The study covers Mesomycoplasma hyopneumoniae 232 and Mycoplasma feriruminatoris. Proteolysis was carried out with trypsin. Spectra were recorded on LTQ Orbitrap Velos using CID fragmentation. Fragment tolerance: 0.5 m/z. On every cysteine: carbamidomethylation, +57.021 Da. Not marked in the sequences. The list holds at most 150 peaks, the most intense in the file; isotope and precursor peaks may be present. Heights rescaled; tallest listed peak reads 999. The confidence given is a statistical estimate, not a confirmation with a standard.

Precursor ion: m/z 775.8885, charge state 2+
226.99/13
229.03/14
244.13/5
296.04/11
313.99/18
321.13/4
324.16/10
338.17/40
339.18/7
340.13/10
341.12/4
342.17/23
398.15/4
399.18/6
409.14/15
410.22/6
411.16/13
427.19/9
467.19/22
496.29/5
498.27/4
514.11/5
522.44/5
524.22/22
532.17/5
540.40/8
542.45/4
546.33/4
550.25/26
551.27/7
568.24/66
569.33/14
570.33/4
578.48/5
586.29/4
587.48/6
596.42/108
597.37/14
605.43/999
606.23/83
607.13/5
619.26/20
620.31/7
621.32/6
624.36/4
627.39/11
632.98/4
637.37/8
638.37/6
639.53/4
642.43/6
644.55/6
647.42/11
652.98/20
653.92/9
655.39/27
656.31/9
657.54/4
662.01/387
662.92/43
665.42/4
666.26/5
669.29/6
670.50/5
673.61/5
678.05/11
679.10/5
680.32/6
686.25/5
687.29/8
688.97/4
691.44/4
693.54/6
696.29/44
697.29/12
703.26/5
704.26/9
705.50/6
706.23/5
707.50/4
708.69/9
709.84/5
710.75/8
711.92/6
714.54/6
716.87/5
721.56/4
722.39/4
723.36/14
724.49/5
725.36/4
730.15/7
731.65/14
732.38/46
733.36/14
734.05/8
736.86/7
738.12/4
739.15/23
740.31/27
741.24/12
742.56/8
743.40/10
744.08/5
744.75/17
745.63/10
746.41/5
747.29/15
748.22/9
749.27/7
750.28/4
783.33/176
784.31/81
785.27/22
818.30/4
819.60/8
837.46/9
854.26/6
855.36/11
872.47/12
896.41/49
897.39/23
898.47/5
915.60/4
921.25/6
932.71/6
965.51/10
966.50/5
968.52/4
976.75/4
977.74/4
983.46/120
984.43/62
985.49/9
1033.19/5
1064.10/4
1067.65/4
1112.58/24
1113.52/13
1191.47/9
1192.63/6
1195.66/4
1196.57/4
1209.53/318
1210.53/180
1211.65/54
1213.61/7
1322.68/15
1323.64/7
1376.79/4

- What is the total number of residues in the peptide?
  Number of residues: 13.

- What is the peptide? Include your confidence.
  EVLPESISQTEYR (near certain, 99%)

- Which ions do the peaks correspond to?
  605.43 -> y10^2; 662.01 -> y11^2; 1209.53 -> y10; 1210.53 -> y10 13C; 783.33 -> y6; 983.46 -> y8 or b9; 596.42 -> y10-18^2; 784.31 -> y6 13C; 896.41 -> y7; 696.29 -> y5; 338.17 -> y2; 740.31 -> a7; 655.39 -> b6; 1112.58 -> y9; 342.17 -> b3; 897.39 -> y7 13C; 467.19 -> y3; 652.98 -> y11-18^2; 1113.52 -> y9 13C; 697.29 -> y5 13C; 656.31 -> b6 13C

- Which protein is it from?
  DUF1410 domain-containing protein (mhp447, Q600K8, Mesomycoplasma hyopneumoniae), residues 1820 to 1832.

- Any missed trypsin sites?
  No site was missed.